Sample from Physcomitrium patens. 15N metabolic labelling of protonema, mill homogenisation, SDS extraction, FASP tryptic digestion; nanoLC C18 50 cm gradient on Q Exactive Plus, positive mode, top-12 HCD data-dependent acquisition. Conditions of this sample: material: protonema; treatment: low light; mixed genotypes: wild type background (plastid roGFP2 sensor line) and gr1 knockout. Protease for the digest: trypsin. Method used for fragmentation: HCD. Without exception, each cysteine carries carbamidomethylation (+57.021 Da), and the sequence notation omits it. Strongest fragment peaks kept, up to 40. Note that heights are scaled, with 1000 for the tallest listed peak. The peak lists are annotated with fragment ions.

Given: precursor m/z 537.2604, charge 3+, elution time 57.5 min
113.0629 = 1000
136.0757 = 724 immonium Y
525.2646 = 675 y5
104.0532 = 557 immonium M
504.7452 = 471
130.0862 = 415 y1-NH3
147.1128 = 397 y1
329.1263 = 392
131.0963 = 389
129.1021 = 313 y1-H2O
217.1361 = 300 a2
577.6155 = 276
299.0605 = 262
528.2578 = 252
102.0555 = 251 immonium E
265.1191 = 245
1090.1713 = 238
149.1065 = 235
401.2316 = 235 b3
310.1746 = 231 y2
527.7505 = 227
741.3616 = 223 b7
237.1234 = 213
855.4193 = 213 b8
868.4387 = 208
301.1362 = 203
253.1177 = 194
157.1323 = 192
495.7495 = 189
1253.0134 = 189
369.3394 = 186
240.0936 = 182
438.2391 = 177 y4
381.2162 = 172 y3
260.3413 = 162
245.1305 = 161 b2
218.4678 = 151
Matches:
1. MLRPADGNETSGAYK [very strong]
Matched intensity: 45% | Bonds covered: 9 of 14 | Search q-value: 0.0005 | Termini: one end was not made by the enzyme | Stretches of unproven order: M1-L2, P4-G7, E9-T10